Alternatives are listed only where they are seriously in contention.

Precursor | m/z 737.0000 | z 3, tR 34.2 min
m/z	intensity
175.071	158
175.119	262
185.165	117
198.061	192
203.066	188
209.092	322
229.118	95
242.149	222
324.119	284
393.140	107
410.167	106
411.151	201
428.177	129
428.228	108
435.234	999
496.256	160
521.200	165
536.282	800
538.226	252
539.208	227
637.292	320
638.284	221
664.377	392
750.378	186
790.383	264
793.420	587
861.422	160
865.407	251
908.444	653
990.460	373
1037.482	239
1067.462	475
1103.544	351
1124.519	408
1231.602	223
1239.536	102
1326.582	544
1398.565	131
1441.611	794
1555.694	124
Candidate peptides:
- QPDSQVIDSDSEDEKTPYR | confident, 99%
PTMs: none | Formula: C91H141N25O39 | Monoisotopic mass: 2207.9818 Da | Precursor error: -1.7 ppm | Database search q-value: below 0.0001 | Neutral mass: 2207.978 Da | Order taken from the database: Q1-S4, Q5-I7, P17-Y18
Peaks accounted for:
175.071	158	int(DS-28)
175.119	262	y1
185.165	117	unknown
198.061	192	unknown
203.066	188	int(DS)
209.092	322	b2-17
229.118	95	int(ID)
242.149	222	unknown
324.119	284	b3-17
393.140	107	unknown
410.167	106	b4-18
411.151	201	b4-17
428.177	129	b4
428.228	108	unknown
435.234	999	y3
496.256	160	unknown
521.200	165	unknown
536.282	800	y4
538.226	252	b5-18
539.208	227	b5-17
637.292	320	b6-18
638.284	221	b6-17
664.377	392	y5
750.378	186	b7-18
790.383	264	unknown
793.420	587	y6
861.422	160	unknown
865.407	251	b8-18
908.444	653	y7
990.460	373	unknown
1037.482	239	y8
1067.462	475	b10-18
1103.544	351	unknown
1124.519	408	y9
1231.602	223	unknown
1239.536	102	y10
1326.582	544	y11
1398.565	131	b13-18
1441.611	794	y12
1555.694	124	unknown
Likely also present: IQQIEAHSDYIR (2+, m/z 736.88): b2 242.149, y6 790.383, y7 861.422, y8 990.460, y9 1103.544, y10 1231.602

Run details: The biological material was derived from Schistosoma mansoni. Conditions of this sample: material: esophageal fragment of adult worm; time: adult, 45 days after mouse infection. Proteolysis: trypsin. For these measurements the instrument was Q Exactive HF.